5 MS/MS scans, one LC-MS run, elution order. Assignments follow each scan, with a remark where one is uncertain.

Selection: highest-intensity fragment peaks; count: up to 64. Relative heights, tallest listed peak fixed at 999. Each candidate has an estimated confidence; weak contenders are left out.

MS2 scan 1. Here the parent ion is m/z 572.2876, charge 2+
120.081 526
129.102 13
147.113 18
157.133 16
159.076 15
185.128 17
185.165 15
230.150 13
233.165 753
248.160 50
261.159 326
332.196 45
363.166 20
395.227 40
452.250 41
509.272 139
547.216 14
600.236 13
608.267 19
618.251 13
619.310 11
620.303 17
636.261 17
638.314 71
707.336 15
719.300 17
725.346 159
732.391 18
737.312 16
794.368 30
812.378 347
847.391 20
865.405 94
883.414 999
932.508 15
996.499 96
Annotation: -
Proposed peptide: no confident match

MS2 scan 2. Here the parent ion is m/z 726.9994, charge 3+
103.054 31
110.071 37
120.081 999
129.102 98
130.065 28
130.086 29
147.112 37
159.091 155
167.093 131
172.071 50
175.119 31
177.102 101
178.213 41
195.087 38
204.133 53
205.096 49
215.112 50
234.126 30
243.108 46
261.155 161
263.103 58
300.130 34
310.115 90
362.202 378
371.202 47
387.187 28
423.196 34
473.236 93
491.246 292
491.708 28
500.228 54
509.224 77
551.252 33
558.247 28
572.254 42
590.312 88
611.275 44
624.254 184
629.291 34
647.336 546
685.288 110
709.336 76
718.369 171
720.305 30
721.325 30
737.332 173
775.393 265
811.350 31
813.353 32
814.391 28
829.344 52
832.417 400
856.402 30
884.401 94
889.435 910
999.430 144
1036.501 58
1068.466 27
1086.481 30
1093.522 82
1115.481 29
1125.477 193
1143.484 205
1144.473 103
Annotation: -
Proposed peptide: unassigned

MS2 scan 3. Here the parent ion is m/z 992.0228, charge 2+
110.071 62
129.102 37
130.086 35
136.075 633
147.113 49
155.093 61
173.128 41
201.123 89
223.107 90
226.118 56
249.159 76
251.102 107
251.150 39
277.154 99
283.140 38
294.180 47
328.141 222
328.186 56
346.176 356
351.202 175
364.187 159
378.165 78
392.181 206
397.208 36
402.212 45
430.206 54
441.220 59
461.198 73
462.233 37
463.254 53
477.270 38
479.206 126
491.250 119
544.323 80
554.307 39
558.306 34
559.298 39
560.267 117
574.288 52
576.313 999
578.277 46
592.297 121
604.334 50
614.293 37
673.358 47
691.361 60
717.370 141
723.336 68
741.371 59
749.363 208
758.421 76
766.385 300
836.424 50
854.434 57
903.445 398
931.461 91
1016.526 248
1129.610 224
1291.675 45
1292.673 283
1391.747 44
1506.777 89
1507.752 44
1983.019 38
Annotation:
ion	m/z
y1 +K	147.113
y2 +F	294.180
y11	1292.673
b3 +VYT	364.187
b4 +V	463.254
b5 +D	578.277
b6 +L	691.361
y1-H2O	129.102
y1-NH3	130.086
y2-NH3	277.154
b3-H2O	346.176
b5-H2O	560.267
b6-H2O	673.358
b15-H2O++	836.424
precursor	1983.019
int(VDL)	328.186
imm Y	136.075
Proposed peptide: VYTVDLGRTVTINC[+57.0215]PFK
Match confidence: 75%

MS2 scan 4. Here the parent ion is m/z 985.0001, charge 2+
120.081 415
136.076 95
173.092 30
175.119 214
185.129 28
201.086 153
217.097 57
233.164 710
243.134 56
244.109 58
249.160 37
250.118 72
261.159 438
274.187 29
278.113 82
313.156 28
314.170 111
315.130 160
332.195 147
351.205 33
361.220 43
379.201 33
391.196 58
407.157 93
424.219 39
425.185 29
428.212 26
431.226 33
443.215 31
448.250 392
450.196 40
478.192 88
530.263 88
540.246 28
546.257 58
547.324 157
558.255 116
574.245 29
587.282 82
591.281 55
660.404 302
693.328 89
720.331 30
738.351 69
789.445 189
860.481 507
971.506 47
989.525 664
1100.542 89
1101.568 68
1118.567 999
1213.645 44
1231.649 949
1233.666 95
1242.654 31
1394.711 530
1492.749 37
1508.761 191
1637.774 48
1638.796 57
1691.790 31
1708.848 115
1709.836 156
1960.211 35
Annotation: -
Proposed peptide: unassigned

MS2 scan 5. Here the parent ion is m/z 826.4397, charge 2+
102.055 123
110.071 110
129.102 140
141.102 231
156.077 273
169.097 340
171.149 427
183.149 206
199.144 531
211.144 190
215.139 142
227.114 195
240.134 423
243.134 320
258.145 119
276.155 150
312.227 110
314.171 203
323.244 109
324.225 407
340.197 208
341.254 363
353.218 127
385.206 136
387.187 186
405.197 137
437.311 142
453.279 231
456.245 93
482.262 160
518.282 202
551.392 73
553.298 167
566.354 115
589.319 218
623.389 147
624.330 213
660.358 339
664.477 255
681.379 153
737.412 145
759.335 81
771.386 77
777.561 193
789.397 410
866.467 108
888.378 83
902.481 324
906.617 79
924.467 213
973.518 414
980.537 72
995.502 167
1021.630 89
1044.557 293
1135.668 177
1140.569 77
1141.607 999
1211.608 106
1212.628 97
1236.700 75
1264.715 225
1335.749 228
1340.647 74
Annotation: -
Proposed peptide: unidentified

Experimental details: Enzymatic digestion was performed using trypsin. The peptides were measured on Orbitrap Fusion Lumos.